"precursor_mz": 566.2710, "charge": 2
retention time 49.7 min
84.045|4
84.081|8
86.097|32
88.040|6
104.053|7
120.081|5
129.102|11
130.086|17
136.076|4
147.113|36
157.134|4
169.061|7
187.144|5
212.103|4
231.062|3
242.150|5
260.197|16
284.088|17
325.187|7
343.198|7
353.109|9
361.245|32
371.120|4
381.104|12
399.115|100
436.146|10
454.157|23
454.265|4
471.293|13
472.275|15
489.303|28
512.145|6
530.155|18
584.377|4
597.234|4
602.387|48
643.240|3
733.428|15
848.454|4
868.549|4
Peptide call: (pyro)-QGDDMLQTLK
Confidence: confident
Mods: cyclisation to pyroglutamate on the N-terminus
Elemental formula: C47H78N12O18S
Error: -0.3 ppm
Intensity explained: 86%
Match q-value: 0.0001
From protein: Trigger factor (tig, Q55511)
Neutral mass: 1130.527 Da
Order taken from the database: Q1-G2
Assigned peaks:
84.045|4 = a1
84.081|8 = imm(K-NH3)
86.097|32 = imm(L/I)
88.040|6 = imm(D)
104.053|7 = imm(M)
120.081|5 = ?
129.102|11 = y1-H2O
130.086|17 = y1-NH3
136.076|4 = ?
147.113|36 = y1
157.134|4 = ?
169.061|7 = b2
187.144|5 = ?
212.103|4 = ?
231.062|3 = DD internal
242.150|5 = LQ internal
260.197|16 = y2
284.088|17 = b3
325.187|7 = LQT-H2O internal
343.198|7 = LQT internal
353.109|9 = ?
361.245|32 = y3
371.120|4 = a4
381.104|12 = b4-H2O
399.115|100 = b4
436.146|10 = ?
454.157|23 = ?
454.265|4 = ?
471.293|13 = y4-H2O
472.275|15 = y4-NH3
489.303|28 = y4
512.145|6 = b5-H2O
530.155|18 = b5
584.377|4 = y5-H2O
597.234|4 = ?
602.387|48 = y5
643.240|3 = b6
733.428|15 = y6
848.454|4 = y7
868.549|4 = ?

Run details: Sample source (organism): Synechocystis sp. PCC 6803 substr. GT-I. Sample details: strain: PCC 6803 substrain GT-I; material: cells; medium: BG-11; setting: turbidostat photobioreactor, artificial day-night light regime, 7% CO2. The protein sample was treated with trypsin for digestion. Peptides were fragmented with HCD and the spectra were recorded on Q Exactive HF.